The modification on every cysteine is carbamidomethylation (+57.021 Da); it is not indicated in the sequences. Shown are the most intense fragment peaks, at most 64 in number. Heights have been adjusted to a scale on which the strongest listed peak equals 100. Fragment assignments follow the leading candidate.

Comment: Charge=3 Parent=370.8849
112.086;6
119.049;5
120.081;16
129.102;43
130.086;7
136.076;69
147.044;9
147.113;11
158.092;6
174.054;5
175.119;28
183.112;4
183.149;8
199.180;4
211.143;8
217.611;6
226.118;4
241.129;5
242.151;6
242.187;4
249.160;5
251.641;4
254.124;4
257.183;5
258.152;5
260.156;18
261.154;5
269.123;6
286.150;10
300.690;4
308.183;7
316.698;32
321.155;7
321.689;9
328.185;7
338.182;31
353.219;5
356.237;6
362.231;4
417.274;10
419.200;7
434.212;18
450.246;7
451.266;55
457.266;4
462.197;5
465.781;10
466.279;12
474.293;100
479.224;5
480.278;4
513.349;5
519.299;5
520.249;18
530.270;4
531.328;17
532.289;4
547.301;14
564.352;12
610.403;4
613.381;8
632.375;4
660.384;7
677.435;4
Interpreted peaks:
* 175.12 = y1
* 338.18 = y2
* 451.27 = y3
* 564.35 = y4
* 677.44 = y5
* 417.27 = y6^2
* 474.29 = y7^2
* 434.21 = b3
* 217.61 = b3^2
* 547.30 = b4
* 660.38 = b5
* 158.09 = y1-NH3
* 321.16 = y2-NH3
* 465.78 = y7-NH3^2
* 530.27 = b4-NH3
* 321.69 = b5-H2O^2
* 112.09 = R-NH3 immonium
* 136.08 = Y immonium
Call: YNRLLLYR (secure)
Chemical formula: C52H83N15O12
Calculated mass: 1109.6346 Da
Error: -1.5 ppm
Share of listed intensity explained: 51%
Bonds covered: 7 of 7
Precursor neutral mass: 1109.633 Da
Residues whose order the peaks leave open: none

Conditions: The sample: run type: standard. The fragmentation method was HCD. Sample: chemically synthesised peptides.